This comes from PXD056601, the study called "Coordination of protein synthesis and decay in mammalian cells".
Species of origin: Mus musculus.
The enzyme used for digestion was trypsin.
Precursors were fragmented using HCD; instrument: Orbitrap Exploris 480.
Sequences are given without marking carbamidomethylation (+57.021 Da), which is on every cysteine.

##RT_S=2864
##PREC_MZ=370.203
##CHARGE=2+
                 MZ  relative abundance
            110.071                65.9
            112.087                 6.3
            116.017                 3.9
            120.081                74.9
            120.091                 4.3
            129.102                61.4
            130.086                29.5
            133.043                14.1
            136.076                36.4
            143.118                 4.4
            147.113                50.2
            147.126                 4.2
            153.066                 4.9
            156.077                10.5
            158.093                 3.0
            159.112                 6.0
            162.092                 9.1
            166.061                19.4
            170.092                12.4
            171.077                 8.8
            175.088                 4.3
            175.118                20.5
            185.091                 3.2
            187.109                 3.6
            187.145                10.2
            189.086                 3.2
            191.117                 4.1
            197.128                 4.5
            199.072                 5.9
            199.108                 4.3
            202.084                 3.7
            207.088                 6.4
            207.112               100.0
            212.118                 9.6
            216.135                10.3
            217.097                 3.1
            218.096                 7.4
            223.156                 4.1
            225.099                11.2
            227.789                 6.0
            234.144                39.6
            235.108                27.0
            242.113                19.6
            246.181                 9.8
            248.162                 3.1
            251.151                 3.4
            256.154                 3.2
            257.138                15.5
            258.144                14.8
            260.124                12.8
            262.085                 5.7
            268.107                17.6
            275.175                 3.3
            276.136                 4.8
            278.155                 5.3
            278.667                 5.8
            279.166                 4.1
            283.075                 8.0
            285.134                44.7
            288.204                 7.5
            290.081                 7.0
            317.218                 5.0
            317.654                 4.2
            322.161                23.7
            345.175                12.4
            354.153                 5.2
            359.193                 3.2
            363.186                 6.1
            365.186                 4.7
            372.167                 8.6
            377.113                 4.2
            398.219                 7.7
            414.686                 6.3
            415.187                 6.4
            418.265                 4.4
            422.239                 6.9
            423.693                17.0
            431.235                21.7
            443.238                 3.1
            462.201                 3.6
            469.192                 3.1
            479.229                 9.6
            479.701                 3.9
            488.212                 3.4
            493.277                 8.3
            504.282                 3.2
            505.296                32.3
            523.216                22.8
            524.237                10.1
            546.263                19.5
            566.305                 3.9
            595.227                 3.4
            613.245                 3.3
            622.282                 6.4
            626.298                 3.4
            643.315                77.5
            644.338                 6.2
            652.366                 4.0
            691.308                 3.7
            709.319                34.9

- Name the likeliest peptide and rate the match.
  SFSTAVK
Reliability: high, 99%

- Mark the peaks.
  147.113 -> y1 | 246.181 -> y2 | 317.218 -> y3 | 418.265 -> y4 | 505.296 -> y5 | 652.366 -> y6 | 235.108 -> b2 | 129.102 -> y1-H2O | 130.086 -> y1-NH3 | 217.097 -> b2-H2O | 207.112 -> a2 | 242.113 -> int STA-H2O | 260.124 -> int STA | 359.193 -> int STAV | 120.081 -> imm(F)
Further peaks fit a co-eluting peptide: LFHSVCESK (3+, m/z 369.51): 234.144 -> y2 | 363.186 -> y3 | 398.219 -> b3 | 523.216 -> y4 | 622.282 -> y5 | 709.319 -> y6